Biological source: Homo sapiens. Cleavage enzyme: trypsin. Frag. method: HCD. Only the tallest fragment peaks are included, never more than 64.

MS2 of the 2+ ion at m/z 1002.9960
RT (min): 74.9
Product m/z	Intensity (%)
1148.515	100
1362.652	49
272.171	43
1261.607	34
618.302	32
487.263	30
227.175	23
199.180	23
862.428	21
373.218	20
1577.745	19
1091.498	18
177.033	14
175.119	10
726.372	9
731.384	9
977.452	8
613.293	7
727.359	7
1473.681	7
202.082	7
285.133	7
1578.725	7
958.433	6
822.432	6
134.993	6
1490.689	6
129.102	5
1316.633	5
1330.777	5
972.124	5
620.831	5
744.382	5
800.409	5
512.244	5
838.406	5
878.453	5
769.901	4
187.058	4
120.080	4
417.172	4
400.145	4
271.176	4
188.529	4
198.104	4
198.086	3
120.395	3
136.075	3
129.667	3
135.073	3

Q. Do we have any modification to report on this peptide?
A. None to report.

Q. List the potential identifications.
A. LLSNSQTLGNDMLMNTPR
Reliability: secure, 99%
Lower-ranked matches: none found

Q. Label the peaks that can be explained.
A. y1 175.119, y2 272.171, y3 373.218, y4 487.263, y5 618.302, y6 731.384, y7 862.428, y8 977.452, y9 1091.498, y10 1148.515, y11 1261.607, y12 1362.652, y13 1490.689, y14 1577.745, b2 227.175, b7 744.382, y13-NH3 1473.681, b7-H2O 726.372, b7-NH3 727.359, a2 199.180, SN internal 202.082, SNSQ internal 417.172

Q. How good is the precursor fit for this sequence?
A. Referenced to the computed m/z of 1002.9957, the error is +0.3 ppm.